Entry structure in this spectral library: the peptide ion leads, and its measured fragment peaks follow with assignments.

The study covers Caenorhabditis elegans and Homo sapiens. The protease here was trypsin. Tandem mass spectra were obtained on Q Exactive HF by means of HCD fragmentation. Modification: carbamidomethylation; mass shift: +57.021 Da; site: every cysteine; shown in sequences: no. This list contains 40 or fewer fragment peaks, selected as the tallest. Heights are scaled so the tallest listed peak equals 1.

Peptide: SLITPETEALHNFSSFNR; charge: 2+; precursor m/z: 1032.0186
productMz=147.112; rel_int=0.10
productMz=171.113; rel_int=0.09; id=int. TP-CO
productMz=173.128; rel_int=0.31; id=a2
productMz=175.120; rel_int=0.25; id=y1
productMz=181.097; rel_int=0.08; id=int. TP-H2O
productMz=199.109; rel_int=0.15; id=int. TP
productMz=201.123; rel_int=0.61; id=b2
productMz=215.139; rel_int=0.32; id=int. IT
productMz=227.101; rel_int=0.12; id=int. PE
productMz=229.118; rel_int=0.08
productMz=242.149; rel_int=0.09
productMz=280.165; rel_int=0.10
productMz=302.717; rel_int=0.09
productMz=314.207; rel_int=0.25; id=b3
productMz=328.149; rel_int=0.11; id=int. TPE
productMz=415.256; rel_int=0.19; id=b4
productMz=435.176; rel_int=0.08
productMz=528.233; rel_int=0.08; id=int. PETEA
productMz=610.295; rel_int=0.12; id=y5
productMz=628.341; rel_int=0.14
productMz=657.336; rel_int=0.09
productMz=711.836; rel_int=0.11; id=y12++
productMz=757.358; rel_int=0.13; id=y6
productMz=824.891; rel_int=0.57; id=y14++
productMz=846.411; rel_int=0.09
productMz=871.410; rel_int=0.27; id=y7
productMz=875.412; rel_int=0.28; id=y15++
productMz=1008.462; rel_int=0.45; id=y8
productMz=1121.553; rel_int=0.19; id=y9
productMz=1192.591; rel_int=0.22; id=y10
productMz=1277.590; rel_int=0.09
productMz=1281.568; rel_int=0.07
productMz=1321.615; rel_int=0.10; id=y11
productMz=1341.605; rel_int=0.10
productMz=1390.666; rel_int=0.09
productMz=1422.673; rel_int=0.16; id=y12
productMz=1454.701; rel_int=0.11
productMz=1551.701; rel_int=0.10; id=y13
productMz=1648.771; rel_int=1.00; id=y14
productMz=1749.854; rel_int=0.16
Reliability: 99%

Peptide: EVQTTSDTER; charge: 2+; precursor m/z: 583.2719
productMz=84.045; rel_int=0.26; id=imm. E-H2O
productMz=101.071; rel_int=0.69; id=imm. Q
productMz=102.055; rel_int=0.10; id=a1
productMz=110.072; rel_int=0.16
productMz=129.066; rel_int=0.06
productMz=129.103; rel_int=0.09
productMz=147.113; rel_int=0.10
productMz=175.119; rel_int=0.42; id=y1
productMz=183.113; rel_int=0.64
productMz=185.092; rel_int=0.17
productMz=201.124; rel_int=1.00; id=a2
productMz=202.120; rel_int=0.06; id=int. QT-CO
productMz=211.108; rel_int=0.34; id=b2-H2O
productMz=212.103; rel_int=0.14; id=int. QT-H2O
productMz=213.087; rel_int=0.12
productMz=228.134; rel_int=0.12; id=int. VQ
productMz=229.117; rel_int=0.13; id=b2
productMz=230.113; rel_int=0.09; id=int. QT
productMz=268.129; rel_int=0.06
productMz=296.123; rel_int=0.07
productMz=304.163; rel_int=0.08; id=y2
productMz=339.166; rel_int=0.28; id=b3-H2O
productMz=357.176; rel_int=0.07; id=b3
productMz=387.172; rel_int=0.06
productMz=405.210; rel_int=0.44; id=y3
productMz=422.206; rel_int=0.07
productMz=442.198; rel_int=0.06
productMz=442.691; rel_int=0.06
productMz=451.204; rel_int=0.18
productMz=460.210; rel_int=0.39; id=y8-H2O++
productMz=520.236; rel_int=0.24; id=y4
productMz=565.256; rel_int=0.05
productMz=607.269; rel_int=0.59; id=y5
productMz=708.317; rel_int=0.58; id=y6
productMz=765.334; rel_int=0.06
productMz=791.345; rel_int=0.07
productMz=809.365; rel_int=0.79; id=y7
productMz=919.411; rel_int=0.11; id=y8-H2O
productMz=920.395; rel_int=0.19; id=y8-NH3
productMz=937.424; rel_int=0.35; id=y8
Reliability: 99%

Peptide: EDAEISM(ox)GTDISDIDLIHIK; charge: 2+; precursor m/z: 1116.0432
productMz=175.119; rel_int=0.26
productMz=201.087; rel_int=0.58; id=int. AE
productMz=201.122; rel_int=0.18; id=int. IS
productMz=215.139; rel_int=0.19
productMz=223.155; rel_int=0.20; id=int. IH-CO
productMz=245.076; rel_int=0.28; id=b2
productMz=251.151; rel_int=0.41; id=int. IH
productMz=260.198; rel_int=0.18; id=y2
productMz=270.109; rel_int=0.17
productMz=298.104; rel_int=0.46; id=b3-H2O
productMz=316.114; rel_int=0.63; id=b3
productMz=397.256; rel_int=1.00; id=y3
productMz=417.159; rel_int=0.16; id=a4
productMz=427.146; rel_int=0.45; id=b4-H2O
productMz=445.156; rel_int=0.89; id=b4
productMz=508.169; rel_int=0.14
productMz=510.341; rel_int=0.27; id=y4
productMz=558.237; rel_int=0.15; id=b5
productMz=623.424; rel_int=0.32; id=y5
productMz=628.343; rel_int=0.22
productMz=738.453; rel_int=0.21; id=y6
productMz=794.407; rel_int=0.17
productMz=851.530; rel_int=0.24; id=y7
productMz=966.566; rel_int=0.15; id=y8
productMz=1053.592; rel_int=0.62; id=y9
productMz=1166.682; rel_int=0.30; id=y10
productMz=1169.107; rel_int=0.14
productMz=1204.622; rel_int=0.26
productMz=1268.649; rel_int=0.31
productMz=1277.617; rel_int=0.16
productMz=1281.701; rel_int=0.32; id=y11
productMz=1325.179; rel_int=0.15
productMz=1382.213; rel_int=0.19
productMz=1382.751; rel_int=0.16; id=y12
productMz=1439.775; rel_int=0.60; id=y13
productMz=1446.245; rel_int=0.15
productMz=1522.814; rel_int=0.18; id=y14-CH4SO
productMz=1586.825; rel_int=0.18; id=y14
productMz=1609.849; rel_int=0.55; id=y15-CH4SO
productMz=1673.846; rel_int=0.49; id=y15
Reliability: 99%